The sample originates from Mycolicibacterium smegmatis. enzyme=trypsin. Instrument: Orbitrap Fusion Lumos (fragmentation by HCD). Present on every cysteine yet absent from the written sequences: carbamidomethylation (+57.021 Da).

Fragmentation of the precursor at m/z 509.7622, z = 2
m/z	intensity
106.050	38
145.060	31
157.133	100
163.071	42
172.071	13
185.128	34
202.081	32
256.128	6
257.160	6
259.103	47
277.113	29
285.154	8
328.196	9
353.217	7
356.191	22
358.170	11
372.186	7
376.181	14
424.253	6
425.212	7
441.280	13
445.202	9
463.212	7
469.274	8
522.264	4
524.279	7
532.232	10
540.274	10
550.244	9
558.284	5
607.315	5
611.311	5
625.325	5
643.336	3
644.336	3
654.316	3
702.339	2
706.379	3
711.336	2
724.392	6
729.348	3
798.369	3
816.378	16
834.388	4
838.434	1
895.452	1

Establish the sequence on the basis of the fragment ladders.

A neutral mass of 1017.510 Da follows from the precursor at m/z 509.7622 with charge 2+.

y series, reading in from the C-terminus, initial value water plus a proton (19.018):
y1 106.050: +87.032 = S
y2 163.071: +57.021 = G
y 277.113: +114.042 = tentatively N, or G + G
y 376.181: +99.068 = V
y 463.212: +87.031 = S
y 550.244: +87.032 = S
y 834.388: +284.144 = a gap, perhaps F + H, or Q + R
From the final y ion to the whole peptide (MH+): 184.13 = a gap, perhaps A + L/I

The b series is read from the N-terminus and starts from a proton (1.007):
b2 185.128: +184.121 = a gap, perhaps A + L/I
b 356.191: +171.063 = a gap, perhaps G + N
b 469.274: +113.083 = L/I
b 643.336: +174.062 = tentatively S + S

Reading, N- to C-terminus: (184.121 Da)(171.063 Da)LSSV(114.042 Da)GS (unresolved stretches are given as masses). I and L are not distinguished.

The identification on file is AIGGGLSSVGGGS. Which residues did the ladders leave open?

AI accounts for the 184.121 gap (calc. 184.121).
GGG accounts for the 171.063 gap (calc. 171.064).
GG accounts for the 114.042 gap (calc. 114.043).
Whole peptide: calculated 1017.509 Da, measured 1017.510.

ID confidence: 0.99
Peak labels: 106.050 is y1, 163.071 is y2, 277.113 is y4, 376.181 is y5, 463.212 is y6, 550.244 is y7, 834.388 is y11, 185.128 is b2, 356.191 is b5, 469.274 is b6, 643.336 is b8, 145.060 is y2-H2O, 202.081 is y3-H2O, 259.103 is y4-H2O, 358.170 is y5-H2O, 445.202 is y6-H2O, 532.232 is y7-H2O, 702.339 is y9-H2O, 816.378 is y11-H2O, 625.325 is b8-H2O, 724.392 is b9-H2O, 838.434 is b11-H2O, 895.452 is b12-H2O, 157.133 is a2, 328.196 is a5, 441.280 is a6, 172.071 is internal GGG, 285.154 is internal IGGG